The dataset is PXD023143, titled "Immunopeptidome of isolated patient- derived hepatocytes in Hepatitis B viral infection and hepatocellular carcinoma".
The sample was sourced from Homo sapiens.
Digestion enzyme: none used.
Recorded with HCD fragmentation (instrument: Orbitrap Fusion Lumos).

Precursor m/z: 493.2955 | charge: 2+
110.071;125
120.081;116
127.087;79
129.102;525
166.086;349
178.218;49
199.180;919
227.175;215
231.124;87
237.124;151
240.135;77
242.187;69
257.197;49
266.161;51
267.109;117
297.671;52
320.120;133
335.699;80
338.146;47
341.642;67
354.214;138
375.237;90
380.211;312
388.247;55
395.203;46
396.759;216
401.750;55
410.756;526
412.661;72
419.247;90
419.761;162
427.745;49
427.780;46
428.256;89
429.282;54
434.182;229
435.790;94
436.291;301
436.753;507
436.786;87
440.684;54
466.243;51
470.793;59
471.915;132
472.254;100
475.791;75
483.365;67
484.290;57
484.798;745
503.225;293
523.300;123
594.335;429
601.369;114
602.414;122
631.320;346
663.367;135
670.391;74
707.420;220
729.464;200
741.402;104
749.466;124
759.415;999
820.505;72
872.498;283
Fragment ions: y1 +F at 166.09; y2 +A at 237.12; y4 +HE at 503.23; y5 +K at 631.32; y6 +K at 759.42; y6++ at 380.21; y7 +L at 872.50; y7++ at 436.75; b2 +LL at 227.18; b4 +KK at 483.37; b4++ at 242.19; b6 +HE at 749.47; b6++ at 375.24; b7 +A at 820.51; b7++ at 410.76; y6-H2O at 741.40; y7-H2O++ at 427.75; b5-H2O at 602.41; b7-H2O++ at 401.75; a2 at 199.18; precursor-H2O++ at 484.29; internal-KK at 257.20; internal-KH at 266.16; internal-HE at 267.11; internal-HEA at 338.15; internal-KHE at 395.20; internal-KHEA at 466.24; internal-KKHE at 523.30; imm H at 110.07; imm F at 120.08
Shortlist:
1) LLKKHEAF (confidence 0.99)
PTMs: none
Formula: C47H76N12O11
Mass error: +0.8 ppm
Intensity explained: 56%
Bonds covered: 6 of 7
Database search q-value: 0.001
Measured neutral mass: 984.576 Da